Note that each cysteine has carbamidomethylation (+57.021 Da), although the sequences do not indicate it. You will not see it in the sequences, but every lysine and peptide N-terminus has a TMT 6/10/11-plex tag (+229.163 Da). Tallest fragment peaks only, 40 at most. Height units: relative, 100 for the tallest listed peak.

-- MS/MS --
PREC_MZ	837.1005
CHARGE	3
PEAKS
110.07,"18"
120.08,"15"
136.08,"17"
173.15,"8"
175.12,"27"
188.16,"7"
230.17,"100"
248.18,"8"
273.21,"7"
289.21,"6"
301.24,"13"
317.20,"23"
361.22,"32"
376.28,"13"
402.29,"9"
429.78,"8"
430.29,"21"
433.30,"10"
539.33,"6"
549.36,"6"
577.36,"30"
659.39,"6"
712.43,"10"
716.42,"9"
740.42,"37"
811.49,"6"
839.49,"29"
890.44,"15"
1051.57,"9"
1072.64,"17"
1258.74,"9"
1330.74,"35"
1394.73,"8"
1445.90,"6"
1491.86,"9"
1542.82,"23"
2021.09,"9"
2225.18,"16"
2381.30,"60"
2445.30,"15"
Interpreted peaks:
immonium F	120.08
immonium Y	136.08
y1+	175.12
cleaved tag	230.17
a1+	289.21
b1+	317.20
y3+	361.22
a2+	402.29
b2+	430.29
a3+	549.36
b3+	577.36
a4+	712.43
b4+	740.42
a5+	811.49
b5+	839.49
y8-CH4SO+	890.44
b7+	1051.57
y10-CH4SO+	1394.73
b9-CH4SO+	1491.86
Match: SIFYVPDM(ox)KPSM(ox)FDVSR
Match confidence: 0.99
Modifications: oxidation on M8 and oxidation on M12
Monoisotopic mass: 2508.2798 Da
Mass error: -0.1 ppm
Explained intensity: 57%
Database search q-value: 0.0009
Protein match: Heat shock protein 75 kDa, mitochondrial (TRAP1, Q12931)
Taxon: Homo sapiens
Measured neutral mass: 2508.280 Da

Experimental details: The sample analysed here came from Homo sapiens. Conditions of this sample: strain: iPSC line with NKX2-1 GFP and SFTPC tdTomato reporters; material: iPSC-derived alveolar epithelial type 2 cells; genotype: doxycycline-inducible KRAS G12D in AAVS1; extract: whole proteome; tmt mix: doxycycline vs vehicle. Proteins were digested with trypsin. The spectra were recorded on Q Exactive HF-X. These are deconvoluted peaks, so an ion of higher charge, the precursor included, can appear at its 1+ m/z.